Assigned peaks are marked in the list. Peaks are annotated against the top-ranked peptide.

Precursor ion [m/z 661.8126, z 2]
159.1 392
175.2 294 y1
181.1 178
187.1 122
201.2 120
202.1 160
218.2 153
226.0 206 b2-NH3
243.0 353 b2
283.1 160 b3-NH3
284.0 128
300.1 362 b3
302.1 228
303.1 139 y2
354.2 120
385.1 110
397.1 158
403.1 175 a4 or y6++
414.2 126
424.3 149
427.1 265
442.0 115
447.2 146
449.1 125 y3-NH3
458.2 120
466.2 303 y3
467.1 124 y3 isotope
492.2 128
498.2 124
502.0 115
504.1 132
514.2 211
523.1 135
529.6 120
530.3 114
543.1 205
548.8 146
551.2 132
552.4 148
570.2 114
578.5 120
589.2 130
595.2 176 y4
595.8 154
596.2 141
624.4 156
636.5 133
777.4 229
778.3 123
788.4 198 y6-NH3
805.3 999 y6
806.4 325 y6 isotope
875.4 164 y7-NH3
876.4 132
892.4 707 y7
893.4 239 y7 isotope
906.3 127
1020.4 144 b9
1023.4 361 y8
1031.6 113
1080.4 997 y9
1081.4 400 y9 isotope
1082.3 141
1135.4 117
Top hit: NQGMSPLEYQR
Confidence: 99%
Calculated mass: 1321.6085 Da | Mass error: +1.6 ppm | Matched intensity: 52% | Bond coverage: 8 of 10 | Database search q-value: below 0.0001 | Source protein: ATP-dependent DNA helicase (Tery_4232, Q10WZ1) | Position in protein: 187-197 | Species: Trichodesmium erythraeum | Order taken from the database: N1-Q2, P6-L7

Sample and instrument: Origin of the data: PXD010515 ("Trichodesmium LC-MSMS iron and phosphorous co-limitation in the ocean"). The biological material was derived from Trichodesmium erythraeum IMS101. Sample details: strain: IMS101. Cleavage enzyme: trypsin. The measurements were made on Orbitrap Fusion. Fragment tolerance: 0.5 m/z.